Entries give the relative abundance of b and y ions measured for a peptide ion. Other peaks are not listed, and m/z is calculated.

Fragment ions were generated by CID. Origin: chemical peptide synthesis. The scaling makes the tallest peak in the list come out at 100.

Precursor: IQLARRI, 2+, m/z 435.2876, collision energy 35
242.150 = 3 b2+
355.234 = 2 b3+
369.740 = 6 b6++
378.746 = 100 y6++
426.271 = 8 b4+

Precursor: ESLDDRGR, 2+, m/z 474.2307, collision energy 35
175.119 = 10 y1+
217.082 = 4 b2+
232.140 = 14 y2+
252.138 = 100 y4++
309.651 = 7 y5++
330.166 = 2 b3+
358.664 = 9 b6++
366.193 = 9 y6++
387.175 = 5 b7++
388.242 = 64 y3+
409.709 = 88 y7++
445.193 = 13 b4+
503.268 = 11 y4+
560.220 = 16 b5+
618.295 = 3 y5+
716.321 = 1 b6+
731.379 = 11 y6+
773.342 = 10 b7+
818.411 = 2 y7+

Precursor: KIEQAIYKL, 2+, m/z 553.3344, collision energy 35
242.186 = 3 b2+
260.197 = 16 y2+
371.229 = 8 b3+
423.260 = 27 y3+
423.740 = 8 b7++
487.787 = 19 b8++
489.287 = 2 y8++
499.287 = 4 b4+
536.344 = 22 y4+
570.325 = 8 b5+
607.381 = 9 y5+
683.409 = 60 b6+
735.440 = 11 y6+
846.472 = 100 b7+
864.483 = 32 y7+
974.567 = 12 b8+
977.567 = 31 y8+

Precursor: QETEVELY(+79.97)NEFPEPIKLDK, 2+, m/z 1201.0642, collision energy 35
375.224 = 2 y3+
503.319 = 18 y4+
543.813 = 1 y9++
587.267 = 1 b5+
713.456 = 52 y6+
786.871 = 1 y12++
842.498 = 7 y7+
843.413 = 18 y13++
907.934 = 19 y14++
939.551 = 100 y8+
957.468 = 62 y15++
1013.956 = 9 b16++
1021.990 = 12 y16++
1070.498 = 5 b17++
1072.423 = 19 b8+
1086.619 = 37 y9+
1128.011 = 8 b18++
1137.035 = 10 y18++
1186.466 = 2 b9+
1215.662 = 7 y10+
1315.509 = 1 b10+
1329.705 = 27 y11+
1462.577 = 3 b11+
1572.734 = 23 y12+
1685.819 = 19 y13+
1814.861 = 7 y14+
1898.810 = 2 b15+
1913.930 = 2 y15+